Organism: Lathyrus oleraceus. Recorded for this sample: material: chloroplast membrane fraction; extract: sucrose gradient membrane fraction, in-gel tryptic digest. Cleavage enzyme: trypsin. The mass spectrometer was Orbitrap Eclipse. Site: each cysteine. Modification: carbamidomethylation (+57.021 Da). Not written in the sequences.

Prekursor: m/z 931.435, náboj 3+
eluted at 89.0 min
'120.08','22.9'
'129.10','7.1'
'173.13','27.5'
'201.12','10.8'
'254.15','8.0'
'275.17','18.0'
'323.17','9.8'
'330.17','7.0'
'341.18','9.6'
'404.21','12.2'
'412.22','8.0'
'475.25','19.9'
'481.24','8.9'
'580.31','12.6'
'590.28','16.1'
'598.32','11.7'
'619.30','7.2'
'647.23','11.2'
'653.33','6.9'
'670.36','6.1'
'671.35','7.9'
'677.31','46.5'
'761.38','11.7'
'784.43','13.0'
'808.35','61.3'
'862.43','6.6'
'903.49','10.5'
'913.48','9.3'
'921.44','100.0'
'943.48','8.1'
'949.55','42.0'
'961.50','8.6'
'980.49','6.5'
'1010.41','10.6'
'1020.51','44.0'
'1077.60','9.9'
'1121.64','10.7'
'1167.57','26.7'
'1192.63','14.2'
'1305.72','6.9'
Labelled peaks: 120.08 -> immonium F, 129.10 -> y1-H2O+, 173.13 -> a2+, 201.12 -> b2+, 254.15 -> b3-H2O+, 275.17 -> y3+, 404.21 -> y4+, 412.22 -> b5-H2O+, 475.25 -> y5+, 590.28 -> y6+, 598.32 -> b7-H2O+, 677.31 -> y7+, 761.38 -> b8-H2O+, 808.35 -> y8+, 862.43 -> b9-H2O+, 921.44 -> y9+, 961.50 -> b10-H2O+, 1020.51 -> y10+, 1167.57 -> y11+
Match: SLAGTSVYTVSNSDNEFVLMSDAEGAK (very likely, 90%)
Chemical formula: C118H186N30O46S; Monoisotopic mass: 2791.2858 Da; Share of listed intensity explained: 67%; Backbone bonds with an ion: 10 of 26; Source protein: Protein TIC 22, chloroplastic (TIC22, Q9ZST9); Residues: 61-87; Taxon: Pisum sativum; Precursor neutral mass: 2791.283 Da; Order not shown by the fragments: S1-L2, A3-E16, G25-K27